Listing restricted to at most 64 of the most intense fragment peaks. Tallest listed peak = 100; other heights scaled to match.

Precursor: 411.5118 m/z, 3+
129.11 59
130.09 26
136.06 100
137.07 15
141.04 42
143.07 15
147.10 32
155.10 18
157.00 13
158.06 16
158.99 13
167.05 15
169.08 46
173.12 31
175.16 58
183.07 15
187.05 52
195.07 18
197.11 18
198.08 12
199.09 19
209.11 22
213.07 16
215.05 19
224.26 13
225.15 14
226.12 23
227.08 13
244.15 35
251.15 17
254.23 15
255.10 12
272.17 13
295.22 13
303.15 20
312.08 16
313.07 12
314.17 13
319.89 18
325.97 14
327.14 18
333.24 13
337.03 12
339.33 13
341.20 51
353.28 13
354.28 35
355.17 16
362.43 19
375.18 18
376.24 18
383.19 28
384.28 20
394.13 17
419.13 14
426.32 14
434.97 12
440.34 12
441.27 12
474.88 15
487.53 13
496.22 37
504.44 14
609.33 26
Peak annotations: y1+ = 175.16; b2+ = 226.12; y2-H3PO4+ = 244.15; b6++ = 314.17; y3-H3PO4+ = 341.20; y8++ = 504.44
First choice: KPSASRS[Phospho]PS[Phospho]R (confidence 0.85)
Modifications: phosphorylation on S7 and phosphorylation on S9
Calculated monoisotopic mass: 1231.5112 Da
Precursor error: +1.9 ppm
Cleavages seen: 3 of 9
Neutral mass: 1231.514 Da
Order taken from the database: K1-P2, S3-R6, S7-S9

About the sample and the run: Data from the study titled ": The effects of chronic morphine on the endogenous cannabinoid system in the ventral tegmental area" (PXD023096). Sample species: Rattus norvegicus. Recorded for this sample: strain: Sprague Dawley; material: ventral tegmental area tissue; extract: RIPA lysate, SDS-PAGE in-gel trypsin digest. Note that the instrument was Orbitrap Fusion Lumos. Fragment masses are of low resolution, good to about 0.5 m/z.